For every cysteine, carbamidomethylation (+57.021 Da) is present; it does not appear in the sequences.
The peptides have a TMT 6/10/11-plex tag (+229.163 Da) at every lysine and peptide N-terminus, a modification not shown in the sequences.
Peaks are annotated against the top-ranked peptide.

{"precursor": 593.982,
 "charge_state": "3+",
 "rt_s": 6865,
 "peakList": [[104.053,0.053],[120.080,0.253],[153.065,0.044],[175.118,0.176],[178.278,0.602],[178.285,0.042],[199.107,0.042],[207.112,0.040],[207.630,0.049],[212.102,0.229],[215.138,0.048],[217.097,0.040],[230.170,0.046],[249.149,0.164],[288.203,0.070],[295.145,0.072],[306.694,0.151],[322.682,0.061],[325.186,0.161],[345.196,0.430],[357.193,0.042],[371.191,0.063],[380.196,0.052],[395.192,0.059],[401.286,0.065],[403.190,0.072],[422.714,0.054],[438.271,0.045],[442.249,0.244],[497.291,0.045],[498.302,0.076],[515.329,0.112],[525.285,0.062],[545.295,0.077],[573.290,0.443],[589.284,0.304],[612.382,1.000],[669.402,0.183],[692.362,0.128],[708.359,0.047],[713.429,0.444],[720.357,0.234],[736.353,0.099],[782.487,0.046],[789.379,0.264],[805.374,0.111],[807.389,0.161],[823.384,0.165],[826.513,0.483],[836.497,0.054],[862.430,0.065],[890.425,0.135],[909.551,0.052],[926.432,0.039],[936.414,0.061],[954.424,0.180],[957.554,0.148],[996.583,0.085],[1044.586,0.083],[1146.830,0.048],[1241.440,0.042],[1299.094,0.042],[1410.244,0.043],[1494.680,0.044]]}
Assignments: [(104.053, "immonium M"), (120.080, "immonium F"), (175.118, "y1"), (199.107, "TP internal"), (212.102, "PN internal"), (215.138, "IT internal"), (230.170, "cleaved tag"), (288.203, "y2"), (306.694, "y5^2"), (325.186, "PNI internal"), (345.196, "b1"), (401.286, "y3"), (438.271, "PNIL internal"), (442.249, "b2"), (498.302, "y4-17"), (515.329, "y4"), (525.285, "b3-64"), (589.284, "b3"), (612.382, "y5"), (708.359, "a4"), (713.429, "y6"), (736.353, "b4"), (805.374, "b5-18"), (823.384, "b5"), (826.513, "y7"), (890.425, "b6-64"), (926.432, "a6"), (936.414, "b6-18"), (954.424, "b6"), (957.554, "y8"), (1044.586, "y9")]
Proposed peptide: DPM(ox)FSMITPNILR
Posterior probability: 0.98
PTMs: oxidation on M3
Molecular formula: C76[13C]4H131N18[15N]O22S2
Monoisotopic mass: 1778.9262 Da
Explained intensity: 61%
Bond coverage: 12 of 12
From protein: Complement C3 (C3, A0A8C0NYP3)
Location: 73-85
Observed mass: 1778.924 Da
Specificity: one end was not made by the enzyme

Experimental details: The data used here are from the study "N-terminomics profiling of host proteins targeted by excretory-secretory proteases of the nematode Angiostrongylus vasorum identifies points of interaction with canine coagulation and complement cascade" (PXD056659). Species in the dataset: Canis lupus familiaris and Angiostrongylus vasorum. The sample: material: serum; health: healthy; tmt channels: Angiostrongylus vasorum ESP-treated and PBS control, 5 dogs each; extract: post-polymer N-terminal peptides (TAILS). The digestion used trypsin. Recorded with HCD fragmentation (instrument: Orbitrap Fusion Lumos).